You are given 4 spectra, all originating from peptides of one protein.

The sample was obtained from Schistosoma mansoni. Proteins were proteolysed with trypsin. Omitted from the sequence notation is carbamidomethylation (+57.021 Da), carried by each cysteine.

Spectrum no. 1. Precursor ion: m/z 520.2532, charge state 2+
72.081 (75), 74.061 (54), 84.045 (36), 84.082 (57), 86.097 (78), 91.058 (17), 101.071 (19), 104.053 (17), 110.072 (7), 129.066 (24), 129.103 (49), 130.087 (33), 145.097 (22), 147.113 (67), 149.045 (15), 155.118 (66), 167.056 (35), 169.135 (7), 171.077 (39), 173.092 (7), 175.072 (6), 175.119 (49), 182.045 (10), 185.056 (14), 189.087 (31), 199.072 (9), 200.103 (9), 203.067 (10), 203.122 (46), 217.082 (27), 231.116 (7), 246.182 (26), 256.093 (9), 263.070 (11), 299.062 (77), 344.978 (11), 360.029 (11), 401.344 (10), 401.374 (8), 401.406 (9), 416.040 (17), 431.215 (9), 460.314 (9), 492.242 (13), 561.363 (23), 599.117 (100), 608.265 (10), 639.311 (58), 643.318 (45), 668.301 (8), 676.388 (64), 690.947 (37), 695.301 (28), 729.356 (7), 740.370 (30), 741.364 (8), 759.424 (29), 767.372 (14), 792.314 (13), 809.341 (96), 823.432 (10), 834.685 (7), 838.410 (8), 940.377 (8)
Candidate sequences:
* TDM[+15.9949]DTTLVK (99%)
Labelled peaks:
imm. V 72.081
a1 74.061
imm. K-NH3 84.082
imm. L/I 86.097
imm. M 104.053
y1-H2O 129.103
y1-NH3 130.087
y1 147.113
a2 189.087
b2-H2O 199.072
b2 217.082
y2 246.182
int DTTL 431.215
y4 460.314
y5 561.363
y6 676.388
y7-CH4SO 759.424
y7 823.432
Looks chimeric with: VMNSCCLR [z=2] - y1 175.119, b2 231.116, y4 608.265, y5 695.301, y6 809.341, y7 940.377

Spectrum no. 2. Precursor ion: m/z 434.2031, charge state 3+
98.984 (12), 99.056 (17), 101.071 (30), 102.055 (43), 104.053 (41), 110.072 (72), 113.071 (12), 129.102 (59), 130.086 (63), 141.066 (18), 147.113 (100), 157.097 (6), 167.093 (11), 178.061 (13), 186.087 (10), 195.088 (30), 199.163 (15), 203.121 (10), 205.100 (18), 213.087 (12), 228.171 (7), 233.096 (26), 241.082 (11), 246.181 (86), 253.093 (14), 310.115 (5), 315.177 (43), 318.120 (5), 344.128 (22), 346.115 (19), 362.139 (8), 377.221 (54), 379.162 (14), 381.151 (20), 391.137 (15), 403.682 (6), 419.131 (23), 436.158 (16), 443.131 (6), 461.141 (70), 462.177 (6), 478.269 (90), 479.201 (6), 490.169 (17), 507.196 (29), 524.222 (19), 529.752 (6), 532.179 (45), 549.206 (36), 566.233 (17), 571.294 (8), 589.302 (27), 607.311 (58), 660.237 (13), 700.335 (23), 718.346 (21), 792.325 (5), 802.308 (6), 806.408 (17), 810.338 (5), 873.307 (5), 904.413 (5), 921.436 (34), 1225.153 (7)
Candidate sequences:
* NAGHDAQETMVK (99%)
Labelled peaks:
imm. Q 101.071
imm. E 102.055
imm. M 104.053
imm. H 110.072
y1-H2O 129.102
y1-NH3 130.086
y1 147.113
int GH-CO 167.093
b2 186.087
int GH 195.088
int TM-CO 205.100
y2-H2O 228.171
int TM 233.096
y2 246.181
int HD 253.093
int GHD 310.115
int ETM-H2O 344.128
int ETM 362.139
y3 377.221
int AGHD 381.151
y4 478.269
y9++ 529.752
b6-NH3 549.206
b6 566.233
y5-H2O 589.302
y5 607.311
y6-NH3 718.346
y7 806.408
y8-NH3 904.413
y8 921.436

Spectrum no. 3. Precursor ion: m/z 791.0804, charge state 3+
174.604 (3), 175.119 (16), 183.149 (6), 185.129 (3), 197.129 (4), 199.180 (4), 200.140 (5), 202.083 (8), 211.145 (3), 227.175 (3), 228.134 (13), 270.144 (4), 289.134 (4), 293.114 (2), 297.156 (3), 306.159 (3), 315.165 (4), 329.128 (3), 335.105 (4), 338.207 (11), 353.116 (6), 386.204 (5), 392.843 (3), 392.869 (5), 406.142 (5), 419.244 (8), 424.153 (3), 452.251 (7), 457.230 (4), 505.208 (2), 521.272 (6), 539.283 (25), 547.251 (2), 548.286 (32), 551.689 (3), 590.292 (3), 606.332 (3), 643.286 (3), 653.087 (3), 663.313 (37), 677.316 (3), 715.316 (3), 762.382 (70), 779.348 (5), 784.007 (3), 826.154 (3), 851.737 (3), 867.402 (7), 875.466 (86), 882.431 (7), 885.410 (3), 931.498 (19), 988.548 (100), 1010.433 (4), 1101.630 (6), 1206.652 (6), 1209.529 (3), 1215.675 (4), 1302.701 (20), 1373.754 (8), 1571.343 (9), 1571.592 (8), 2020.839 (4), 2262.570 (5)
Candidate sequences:
* [-17.0265]-QIINSCSVIASNILLVDEIMR (99%)
Labelled peaks:
y1 175.119
int IA 185.129
a2 197.129
int II-CO 199.180
int IN-CO 200.140
int NS 202.083
int II 227.175
int IN 228.134
y2-NH3 289.134
int INS-H2O 297.156
y2 306.159
int INS 315.165
b3 338.207
int IASN 386.204
y3 419.244
b4 452.251
int LVDE 457.230
b5-H2O 521.272
b5 539.283
y4 548.286
y5 663.313
y6 762.382
b8-H2O 867.402
y7 875.466
b8 885.410
y8 988.548
y9 1101.630
y10 1215.675
y11 1302.701
y12 1373.754

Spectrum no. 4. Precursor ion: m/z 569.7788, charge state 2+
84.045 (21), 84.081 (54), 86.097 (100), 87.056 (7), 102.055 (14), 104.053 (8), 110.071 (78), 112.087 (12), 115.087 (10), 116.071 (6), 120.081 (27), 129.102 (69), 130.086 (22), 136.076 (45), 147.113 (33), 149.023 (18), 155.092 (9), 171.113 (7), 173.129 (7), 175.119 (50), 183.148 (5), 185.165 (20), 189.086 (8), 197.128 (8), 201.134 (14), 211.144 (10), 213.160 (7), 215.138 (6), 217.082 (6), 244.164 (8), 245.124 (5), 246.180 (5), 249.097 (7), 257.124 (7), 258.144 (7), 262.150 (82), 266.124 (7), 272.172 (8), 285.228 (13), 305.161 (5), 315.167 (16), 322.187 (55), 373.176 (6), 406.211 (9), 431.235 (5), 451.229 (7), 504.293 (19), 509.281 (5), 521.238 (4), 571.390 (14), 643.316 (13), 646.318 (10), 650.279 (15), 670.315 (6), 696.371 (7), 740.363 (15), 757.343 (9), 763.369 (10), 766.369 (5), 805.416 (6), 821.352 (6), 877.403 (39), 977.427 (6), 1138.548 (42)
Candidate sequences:
* SEREFIDSR (99%)
Labelled peaks:
imm. E-H2O 84.045
imm. L/I 86.097
imm. E 102.055
imm. R-NH3 112.087
imm. F 120.081
y1 175.119
a2 189.086
b2 217.082
y2-NH3 245.124
y2 262.150
y6 766.369
b7 877.403
parent 1138.548

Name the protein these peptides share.
Putative chaperonin containing t-complex protein 1, zeta subunit, tcpz (G4V5L4).

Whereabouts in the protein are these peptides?
TDMDTTLVK (203-211), SEREFIDSR (265-273), NAGHDAQETMVK (461-472), QIINSCSVIASNILLVDEIMR (519-539).

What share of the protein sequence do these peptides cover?
51 out of 547 residues (9%).